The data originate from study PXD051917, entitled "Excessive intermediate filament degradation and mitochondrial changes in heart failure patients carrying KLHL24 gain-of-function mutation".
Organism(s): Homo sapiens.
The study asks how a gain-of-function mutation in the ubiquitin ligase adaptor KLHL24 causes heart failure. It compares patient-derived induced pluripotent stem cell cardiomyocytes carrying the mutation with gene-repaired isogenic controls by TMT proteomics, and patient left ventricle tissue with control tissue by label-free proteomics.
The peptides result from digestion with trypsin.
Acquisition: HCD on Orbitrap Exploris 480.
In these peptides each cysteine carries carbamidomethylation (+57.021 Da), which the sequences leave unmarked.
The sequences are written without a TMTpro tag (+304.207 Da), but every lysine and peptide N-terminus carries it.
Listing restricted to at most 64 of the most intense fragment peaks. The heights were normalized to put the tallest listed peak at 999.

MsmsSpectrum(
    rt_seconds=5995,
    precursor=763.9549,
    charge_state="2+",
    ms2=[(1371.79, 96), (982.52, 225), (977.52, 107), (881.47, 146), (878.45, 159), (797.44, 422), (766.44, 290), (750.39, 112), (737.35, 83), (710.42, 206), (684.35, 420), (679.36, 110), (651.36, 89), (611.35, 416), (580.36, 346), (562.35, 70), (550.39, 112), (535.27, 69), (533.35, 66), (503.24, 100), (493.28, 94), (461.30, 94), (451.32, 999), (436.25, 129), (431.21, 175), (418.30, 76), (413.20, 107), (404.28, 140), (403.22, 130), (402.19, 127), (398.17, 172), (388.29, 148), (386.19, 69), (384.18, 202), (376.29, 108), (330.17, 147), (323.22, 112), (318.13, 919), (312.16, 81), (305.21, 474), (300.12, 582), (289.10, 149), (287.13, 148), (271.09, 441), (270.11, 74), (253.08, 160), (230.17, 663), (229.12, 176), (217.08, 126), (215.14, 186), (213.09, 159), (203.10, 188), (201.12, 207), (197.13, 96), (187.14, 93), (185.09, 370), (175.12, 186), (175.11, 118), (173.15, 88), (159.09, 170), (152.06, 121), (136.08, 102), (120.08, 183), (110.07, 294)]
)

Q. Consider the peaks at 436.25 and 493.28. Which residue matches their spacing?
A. gap=57.03; residue=glycine (G); residue mass=57.02

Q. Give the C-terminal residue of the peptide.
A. Lysine (K)

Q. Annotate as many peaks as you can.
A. 451.32: y_1; 550.39: y_2; 436.25: b_1; 493.28: b_2; 679.36: b_3; 750.39: b_4; 878.45: b_5; 977.52: b_6; 651.36: a_3; 159.09: W immonium; 305.21: tag ion

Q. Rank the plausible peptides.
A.
* MGWAQVVK (high, 99%)

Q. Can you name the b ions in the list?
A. b1, b2, b3, b4, b5 and b6.